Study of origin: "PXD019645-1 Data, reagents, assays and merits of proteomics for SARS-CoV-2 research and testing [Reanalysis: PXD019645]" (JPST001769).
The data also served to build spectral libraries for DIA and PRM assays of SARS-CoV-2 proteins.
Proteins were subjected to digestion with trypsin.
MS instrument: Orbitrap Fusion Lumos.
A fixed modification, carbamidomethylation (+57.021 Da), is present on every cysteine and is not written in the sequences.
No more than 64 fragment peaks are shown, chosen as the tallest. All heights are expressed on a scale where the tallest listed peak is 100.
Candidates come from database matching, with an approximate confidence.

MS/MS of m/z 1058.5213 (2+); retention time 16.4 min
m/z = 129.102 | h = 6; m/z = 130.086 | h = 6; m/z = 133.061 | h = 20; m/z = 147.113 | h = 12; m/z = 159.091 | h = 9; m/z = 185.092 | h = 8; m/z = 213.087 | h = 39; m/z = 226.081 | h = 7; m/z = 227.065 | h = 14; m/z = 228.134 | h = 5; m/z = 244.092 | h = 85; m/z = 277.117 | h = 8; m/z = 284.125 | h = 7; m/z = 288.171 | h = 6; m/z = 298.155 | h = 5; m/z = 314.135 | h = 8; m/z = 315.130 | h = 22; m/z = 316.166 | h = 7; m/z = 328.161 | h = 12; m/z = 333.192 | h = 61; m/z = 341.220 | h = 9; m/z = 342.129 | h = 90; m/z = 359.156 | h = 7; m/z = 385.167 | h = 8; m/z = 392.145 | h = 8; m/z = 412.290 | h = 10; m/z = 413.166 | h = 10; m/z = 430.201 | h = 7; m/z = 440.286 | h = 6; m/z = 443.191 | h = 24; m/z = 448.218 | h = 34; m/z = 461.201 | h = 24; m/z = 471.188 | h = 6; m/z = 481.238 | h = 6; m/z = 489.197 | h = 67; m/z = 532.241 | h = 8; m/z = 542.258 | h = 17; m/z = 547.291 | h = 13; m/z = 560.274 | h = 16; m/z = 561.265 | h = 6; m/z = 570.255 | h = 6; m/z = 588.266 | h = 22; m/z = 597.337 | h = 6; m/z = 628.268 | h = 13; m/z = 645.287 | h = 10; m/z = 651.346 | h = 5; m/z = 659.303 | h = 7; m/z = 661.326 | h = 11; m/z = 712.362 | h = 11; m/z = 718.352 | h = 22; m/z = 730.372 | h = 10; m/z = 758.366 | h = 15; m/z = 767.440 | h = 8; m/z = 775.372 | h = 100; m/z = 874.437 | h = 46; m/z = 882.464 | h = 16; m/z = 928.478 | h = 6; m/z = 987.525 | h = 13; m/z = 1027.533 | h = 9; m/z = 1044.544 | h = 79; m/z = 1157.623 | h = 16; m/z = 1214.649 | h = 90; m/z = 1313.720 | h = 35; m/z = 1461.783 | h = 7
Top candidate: DQAPDEFVGLGLVGGNVDWK
How sure: 0.99
Molecular formula: C95H142N24O31
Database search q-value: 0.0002
Neutral mass: 2115.028 Da
Order not fixed by the main ion series: D1-Q2, P4-F7
Peak identities: 147.113 -> y1; 333.192 -> y2; 448.218 -> y3; 547.291 -> y4; 661.326 -> y5; 718.352 -> y6; 775.372 -> y7; 874.437 -> y8; 987.525 -> y9; 1044.544 -> y10; 1157.623 -> y11; 1214.649 -> y12; 1313.720 -> y13; 244.092 -> b2; 315.130 -> b3; 129.102 -> y1-18; 130.086 -> y1-17; 316.166 -> y2-17; 226.081 -> b2-18; 227.065 -> b2-17; 185.092 -> PD-28 internal; 213.087 -> PD internal; 228.134 -> GLG internal; 277.117 -> EF internal; 284.125 -> APD internal; 328.161 -> VGGN internal; 341.220 -> GLGL internal; 342.129 -> PDE internal; 392.145 -> DEF internal; 413.166 -> APDE internal; 489.197 -> PDEF internal; 588.266 -> PDEFV internal; 645.287 -> PDEFVG internal; 159.091 -> immonium W